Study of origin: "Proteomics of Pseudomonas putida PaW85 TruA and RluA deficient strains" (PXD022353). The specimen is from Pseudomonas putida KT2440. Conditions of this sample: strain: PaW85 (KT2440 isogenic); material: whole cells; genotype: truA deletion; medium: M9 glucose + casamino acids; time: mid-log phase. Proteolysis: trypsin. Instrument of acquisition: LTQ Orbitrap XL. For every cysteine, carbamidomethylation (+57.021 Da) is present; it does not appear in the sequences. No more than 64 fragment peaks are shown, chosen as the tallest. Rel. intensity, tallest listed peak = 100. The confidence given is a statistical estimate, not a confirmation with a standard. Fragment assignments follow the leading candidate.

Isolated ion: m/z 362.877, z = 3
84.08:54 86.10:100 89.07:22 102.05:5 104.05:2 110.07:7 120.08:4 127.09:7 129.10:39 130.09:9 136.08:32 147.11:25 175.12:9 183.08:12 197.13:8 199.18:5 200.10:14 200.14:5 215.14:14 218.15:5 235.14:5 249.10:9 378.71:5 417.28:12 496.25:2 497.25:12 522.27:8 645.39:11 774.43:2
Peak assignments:
  86.10 Imm-L/I
  84.08 Imm-K-NH3
  129.10 y(1)-H2O
  147.11 y(1)
  200.10 b(2)
  417.28 y(4)
  183.08 b(2)-NH3
  645.39 y(6)
  130.09 y(1)-NH3
  378.71 y(7)-H2O²⁺
  102.05 Imm-E
  200.14 y(2)-H2O
  218.15 y(2)
  774.43 y(7)
Candidate: AQLEDIAKAK, very strong, 99%
Molecular formula: C47H83N13O16; Monoisotopic mass: 1085.6081 Da; Explained intensity: 67%; Backbone bonds with an ion: 6 of 9; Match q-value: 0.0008; Source protein: Large ribosomal subunit protein uL11 (rplK, Q88QP5); Location: 104-113; Species: Pseudomonas putida; Order not fixed by the main ion series: A1-Q2, D5-I6, A7-K8